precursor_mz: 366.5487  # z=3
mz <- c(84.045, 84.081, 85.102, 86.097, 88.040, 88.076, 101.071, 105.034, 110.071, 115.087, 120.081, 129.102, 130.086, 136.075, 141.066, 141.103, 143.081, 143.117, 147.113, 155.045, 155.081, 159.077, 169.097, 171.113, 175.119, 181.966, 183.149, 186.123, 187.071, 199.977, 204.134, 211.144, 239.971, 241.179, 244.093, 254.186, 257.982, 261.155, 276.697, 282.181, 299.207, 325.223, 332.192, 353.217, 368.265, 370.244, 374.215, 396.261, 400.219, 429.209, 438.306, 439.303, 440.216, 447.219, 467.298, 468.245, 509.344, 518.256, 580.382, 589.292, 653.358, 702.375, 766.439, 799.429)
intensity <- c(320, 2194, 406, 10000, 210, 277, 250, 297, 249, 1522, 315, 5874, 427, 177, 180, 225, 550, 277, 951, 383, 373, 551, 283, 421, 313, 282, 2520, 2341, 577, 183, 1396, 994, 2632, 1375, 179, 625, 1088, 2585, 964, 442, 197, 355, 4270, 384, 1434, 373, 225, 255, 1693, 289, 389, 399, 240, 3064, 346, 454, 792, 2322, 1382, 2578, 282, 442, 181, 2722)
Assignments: 147.113 y1 +K, 204.134 y2 +G, 261.155 y3 +G, 332.192 y4 +A, 447.219 y5 +D, 518.256 y6 +A, 589.292 y7 +A, 702.375 y8 +I, 799.429 y9 +P, 400.219 y9++, 171.113 b2 +LG, 299.207 b3 +K, 396.261 b4 +P, 509.344 b5 +I, 580.382 b6 +A, 766.439 b8 +AD, 129.102 y1-H2O, 130.086 y1-NH3, 186.123 y2-H2O, 429.209 y5-H2O, 282.181 b3-NH3, 141.103 b3-H2O++, 143.117 a2, 368.265 a4, 115.087 int AA-CO, 143.081 int AA, 159.077 int AD-CO, 183.149 int PI-CO, 187.071 int AD, 211.144 int PI, 244.093 int DAG, 353.217 int PIAA, 468.245 int PIAAD, 84.081 Imm-K-NH3, 86.097 Imm-L/I, 88.040 Imm-D
Sequences that fit: {"LGKPIAADAGGK": "99%"}
Chemical formula: C48H84N14O15; Monoisotopic mass: 1096.6241 Da; Precursor mass error: +0.2 ppm; Intensity explained: 81%; Bonds covered: 10 of 11; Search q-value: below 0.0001

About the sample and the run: The sample was taken from Arabidopsis thaliana. Protease for the digest: trypsin.